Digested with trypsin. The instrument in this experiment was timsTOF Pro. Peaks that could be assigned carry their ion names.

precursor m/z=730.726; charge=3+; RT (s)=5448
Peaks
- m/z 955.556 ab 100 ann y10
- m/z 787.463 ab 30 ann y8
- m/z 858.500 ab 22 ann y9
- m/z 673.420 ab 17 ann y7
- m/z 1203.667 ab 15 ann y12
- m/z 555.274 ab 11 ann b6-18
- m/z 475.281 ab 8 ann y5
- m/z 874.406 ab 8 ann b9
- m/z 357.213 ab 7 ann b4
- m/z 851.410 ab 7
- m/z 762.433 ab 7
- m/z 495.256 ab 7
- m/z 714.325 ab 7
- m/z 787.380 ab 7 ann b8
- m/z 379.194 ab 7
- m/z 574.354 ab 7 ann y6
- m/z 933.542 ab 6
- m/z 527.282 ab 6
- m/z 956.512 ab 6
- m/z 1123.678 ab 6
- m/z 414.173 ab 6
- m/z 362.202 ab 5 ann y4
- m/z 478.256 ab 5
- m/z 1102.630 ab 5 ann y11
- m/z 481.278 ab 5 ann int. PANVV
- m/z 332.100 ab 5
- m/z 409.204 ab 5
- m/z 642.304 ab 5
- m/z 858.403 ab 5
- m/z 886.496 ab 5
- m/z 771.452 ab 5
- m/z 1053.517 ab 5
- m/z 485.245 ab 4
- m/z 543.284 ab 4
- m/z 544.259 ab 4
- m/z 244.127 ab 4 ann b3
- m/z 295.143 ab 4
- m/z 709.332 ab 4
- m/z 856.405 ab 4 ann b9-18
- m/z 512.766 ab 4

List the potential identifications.
GSVLSEDVSLTFPANVVLGSAK
Assignment confidence: high, 99%
Other candidates: n/a

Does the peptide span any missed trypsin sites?
There are none.

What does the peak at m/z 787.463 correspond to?
Ion: y8. m/z: 787.463. Corresponds to the last 8 residues (NVVLGSAK), charge 1+.

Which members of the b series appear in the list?
b3, b4, b8 and b9.